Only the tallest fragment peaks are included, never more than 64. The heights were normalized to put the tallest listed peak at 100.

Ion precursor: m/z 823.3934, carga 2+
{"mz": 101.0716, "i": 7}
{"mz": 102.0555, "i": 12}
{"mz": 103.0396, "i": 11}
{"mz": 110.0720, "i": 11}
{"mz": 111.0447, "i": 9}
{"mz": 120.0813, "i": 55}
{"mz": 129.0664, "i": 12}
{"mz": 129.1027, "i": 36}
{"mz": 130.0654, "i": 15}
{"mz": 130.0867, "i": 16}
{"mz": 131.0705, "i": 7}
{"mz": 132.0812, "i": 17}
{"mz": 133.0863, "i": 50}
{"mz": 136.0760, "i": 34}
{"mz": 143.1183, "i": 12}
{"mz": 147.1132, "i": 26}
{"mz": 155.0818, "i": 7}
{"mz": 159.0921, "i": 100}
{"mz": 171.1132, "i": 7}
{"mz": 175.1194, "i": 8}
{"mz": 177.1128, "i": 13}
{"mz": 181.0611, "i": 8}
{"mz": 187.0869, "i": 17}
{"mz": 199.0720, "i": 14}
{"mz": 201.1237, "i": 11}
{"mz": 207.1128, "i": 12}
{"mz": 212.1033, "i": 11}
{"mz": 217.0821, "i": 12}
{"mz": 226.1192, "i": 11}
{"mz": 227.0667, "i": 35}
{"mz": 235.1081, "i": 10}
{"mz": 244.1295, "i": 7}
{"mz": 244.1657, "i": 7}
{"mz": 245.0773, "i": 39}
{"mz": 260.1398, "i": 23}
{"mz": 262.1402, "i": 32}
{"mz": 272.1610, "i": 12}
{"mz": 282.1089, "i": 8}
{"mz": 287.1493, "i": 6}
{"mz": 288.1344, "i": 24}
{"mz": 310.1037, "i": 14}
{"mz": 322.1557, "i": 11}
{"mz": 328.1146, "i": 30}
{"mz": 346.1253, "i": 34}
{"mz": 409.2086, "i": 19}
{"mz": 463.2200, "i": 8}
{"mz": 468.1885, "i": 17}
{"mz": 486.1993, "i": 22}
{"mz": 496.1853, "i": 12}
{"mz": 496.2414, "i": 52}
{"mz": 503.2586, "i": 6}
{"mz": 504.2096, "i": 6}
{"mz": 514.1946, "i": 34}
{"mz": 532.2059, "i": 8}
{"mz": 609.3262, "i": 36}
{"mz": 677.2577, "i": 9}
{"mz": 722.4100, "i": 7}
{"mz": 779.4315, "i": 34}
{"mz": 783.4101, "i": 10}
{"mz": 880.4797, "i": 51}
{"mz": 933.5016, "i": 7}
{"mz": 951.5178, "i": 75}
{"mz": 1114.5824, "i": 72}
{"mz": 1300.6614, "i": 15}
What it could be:
- EDTWYATGILSFDK - high, 99%
Formula: C76H108N16O25
Calculated monoisotopic mass: 1644.7672 Da
Precursor mass error: +3.1 ppm
Bonds covered: 12 of 13
Source protein: Haptoglobin (HP, P00738)
Residues: 366-379
Measured neutral mass: 1644.772 Da
Assigned peaks:
  102.0555 a1
  120.0813 imm(F)
  129.1027 y1-H2O
  130.0867 y1-NH3
  136.0760 imm(Y)
  143.1183 int GI-CO
  147.1132 y1
  159.0921 imm(W)
  171.1132 int GI
  201.1237 int LS
  207.1128 int YA-CO
  217.0821 a2
  227.0667 b2-H2O
  235.1081 int YA
  244.1295 y2-H2O
  245.0773 b2
  260.1398 int TW-CO
  262.1402 y2
  272.1610 int TGI
  288.1344 int TW
  328.1146 b3-H2O
  346.1253 b3
  409.2086 y3
  463.2200 int LSFD
  496.2414 y4
  504.2096 a4
  514.1946 b4-H2O
  532.2059 b4
  609.3262 y5
  677.2577 b5-H2O
  722.4100 y6
  779.4315 y7
  880.4797 y8
  933.5016 y9-H2O
  951.5178 y9
  1114.5824 y10
  1300.6614 y11

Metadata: organism=Homo sapiens. Peptides were fragmented with HCD.